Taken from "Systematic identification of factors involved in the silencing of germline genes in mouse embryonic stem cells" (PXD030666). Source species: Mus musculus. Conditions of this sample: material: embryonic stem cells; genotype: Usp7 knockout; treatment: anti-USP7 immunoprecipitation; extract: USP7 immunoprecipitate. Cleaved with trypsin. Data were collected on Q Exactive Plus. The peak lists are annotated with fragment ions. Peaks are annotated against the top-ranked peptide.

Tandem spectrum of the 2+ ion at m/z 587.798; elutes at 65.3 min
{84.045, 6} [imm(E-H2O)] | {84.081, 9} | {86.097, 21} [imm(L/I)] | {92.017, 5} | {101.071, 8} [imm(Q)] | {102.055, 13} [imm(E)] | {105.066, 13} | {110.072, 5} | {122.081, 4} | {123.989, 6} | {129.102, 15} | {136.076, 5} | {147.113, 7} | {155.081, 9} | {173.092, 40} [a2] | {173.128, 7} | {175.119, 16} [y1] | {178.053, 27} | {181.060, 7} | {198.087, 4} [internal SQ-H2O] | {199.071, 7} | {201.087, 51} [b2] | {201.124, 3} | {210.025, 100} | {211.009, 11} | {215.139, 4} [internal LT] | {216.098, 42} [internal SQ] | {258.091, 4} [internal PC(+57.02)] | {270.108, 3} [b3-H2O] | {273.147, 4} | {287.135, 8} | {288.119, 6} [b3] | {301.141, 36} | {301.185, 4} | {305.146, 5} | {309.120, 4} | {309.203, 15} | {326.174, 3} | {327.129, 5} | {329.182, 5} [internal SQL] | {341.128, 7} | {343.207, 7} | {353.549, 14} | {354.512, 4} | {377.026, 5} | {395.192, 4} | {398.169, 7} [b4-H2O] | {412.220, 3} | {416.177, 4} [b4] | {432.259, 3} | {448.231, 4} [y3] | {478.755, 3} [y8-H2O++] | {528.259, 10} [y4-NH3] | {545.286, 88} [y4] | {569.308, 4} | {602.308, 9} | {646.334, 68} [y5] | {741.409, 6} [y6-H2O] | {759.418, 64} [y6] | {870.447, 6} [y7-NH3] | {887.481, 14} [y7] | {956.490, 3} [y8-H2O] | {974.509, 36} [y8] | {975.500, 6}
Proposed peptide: AESQLTPC(+57.02)IR, probability 99%
Theoretical neutral mass: 1173.5812 Da; Explained intensity: 58%; Source protein: BTB/POZ domain-containing protein 10 (Btbd10, Q80X66); Species: Mus musculus; Order not fixed by the main ion series: A1-E2, C8-I9